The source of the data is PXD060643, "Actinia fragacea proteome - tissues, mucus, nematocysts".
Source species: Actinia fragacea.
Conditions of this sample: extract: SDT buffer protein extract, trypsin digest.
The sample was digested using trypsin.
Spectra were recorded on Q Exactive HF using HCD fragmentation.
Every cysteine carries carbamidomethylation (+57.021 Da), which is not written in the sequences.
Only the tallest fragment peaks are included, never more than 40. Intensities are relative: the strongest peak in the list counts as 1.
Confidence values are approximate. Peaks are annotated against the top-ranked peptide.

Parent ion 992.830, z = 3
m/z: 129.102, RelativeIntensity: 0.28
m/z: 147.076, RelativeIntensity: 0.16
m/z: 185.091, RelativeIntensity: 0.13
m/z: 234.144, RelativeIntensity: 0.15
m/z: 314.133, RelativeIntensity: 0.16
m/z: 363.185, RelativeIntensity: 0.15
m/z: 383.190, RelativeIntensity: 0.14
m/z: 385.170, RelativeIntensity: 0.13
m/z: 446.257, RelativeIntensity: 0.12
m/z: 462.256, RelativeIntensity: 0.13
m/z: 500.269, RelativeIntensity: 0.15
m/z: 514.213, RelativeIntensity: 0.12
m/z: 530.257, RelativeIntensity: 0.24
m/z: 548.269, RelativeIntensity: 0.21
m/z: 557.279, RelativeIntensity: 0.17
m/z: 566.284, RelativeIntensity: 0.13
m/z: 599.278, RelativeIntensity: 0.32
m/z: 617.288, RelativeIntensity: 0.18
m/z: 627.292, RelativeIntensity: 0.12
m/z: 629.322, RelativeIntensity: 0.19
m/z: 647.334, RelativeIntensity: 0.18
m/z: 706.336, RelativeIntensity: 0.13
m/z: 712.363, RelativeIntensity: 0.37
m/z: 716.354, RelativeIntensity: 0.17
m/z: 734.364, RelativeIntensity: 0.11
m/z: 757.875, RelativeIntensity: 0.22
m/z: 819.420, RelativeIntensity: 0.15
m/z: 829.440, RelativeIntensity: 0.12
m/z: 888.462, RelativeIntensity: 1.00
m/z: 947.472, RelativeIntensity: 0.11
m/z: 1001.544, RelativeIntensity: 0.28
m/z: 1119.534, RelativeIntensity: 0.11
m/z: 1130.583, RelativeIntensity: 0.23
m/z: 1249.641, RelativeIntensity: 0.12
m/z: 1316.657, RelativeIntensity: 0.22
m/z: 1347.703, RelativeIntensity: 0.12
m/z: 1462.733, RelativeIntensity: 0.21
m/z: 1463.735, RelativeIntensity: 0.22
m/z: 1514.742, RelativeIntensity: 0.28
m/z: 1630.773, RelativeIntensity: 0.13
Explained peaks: 234.14 (y(2) +SK), 363.19 (y(3) +E), 462.26 (y(4) +V), 888.46 (y(8)), 1001.54 (y(9) +L), 1130.58 (y(10) +E), 1316.66 (y(12) +GE), 1514.74 (y(14) +PT), 757.88 (y(14)++), 706.34 (b(6)), 819.42 (b(7) +L), 947.47 (b(8) +Q), 1347.70 (b(12)), 1462.73 (b(13) +D), 129.10 (y(1)-H2O), 557.28 (y(10)-NH3++), 566.28 (b(10)-H2O++), 185.09 (internal-PS), 314.13 (internal-DPT), 385.17 (internal-PTGE), 514.21 (internal-PTGEE), 627.29 (internal-PTGEEL), 1463.74 (b(13) isotope)
First choice: GYKIEDLQTTVVDPTGEELPSEIVESK
Est. probability: 0.90
Alternatives: none in contention
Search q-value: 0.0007
Neutral mass: 2975.468 Da
Stretches of unproven order: G1-D6, T9-V12, P14-T15, G16-E17, P20-I23, S26-K27